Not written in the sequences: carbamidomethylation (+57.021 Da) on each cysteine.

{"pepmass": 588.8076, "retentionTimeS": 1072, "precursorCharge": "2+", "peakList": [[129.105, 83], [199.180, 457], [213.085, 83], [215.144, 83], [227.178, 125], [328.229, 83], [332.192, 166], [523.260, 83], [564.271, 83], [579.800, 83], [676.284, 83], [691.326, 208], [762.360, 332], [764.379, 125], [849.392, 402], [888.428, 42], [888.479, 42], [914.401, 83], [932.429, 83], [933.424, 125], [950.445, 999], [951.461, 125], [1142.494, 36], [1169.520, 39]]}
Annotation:
  332.192 y3
  691.326 y6
  762.360 y7
  849.392 y8
  950.445 y9
  227.178 b2
  328.229 b3
  932.429 y9-H2O
  933.424 y9-NH3
  523.260 y10-H2O(2+)
  199.180 a2
  579.800 p-H2O(2+)
Call: LLTSATEEGQK
ID confidence: high, 99%
Mods: none
Molecular formula: C49H85N13O20
Calculated monoisotopic mass: 1175.6034 Da
Share of listed intensity explained: 78%
Cleavages seen: 5 of 10
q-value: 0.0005
Protein: tRNA (guanine-N(7)-)-methyltransferase (LOC101512216, A0A1S2Y8V6)
Location: 222-232
Precursor neutral mass: 1175.601 Da
Stretches of unproven order: T6-E8, G9-K11

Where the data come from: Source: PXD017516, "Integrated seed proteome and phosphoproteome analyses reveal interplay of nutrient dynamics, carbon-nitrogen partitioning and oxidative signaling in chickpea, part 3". The biological material was derived from Cicer arietinum. Proteins were digested with trypsin. Measured on TripleTOF 6600.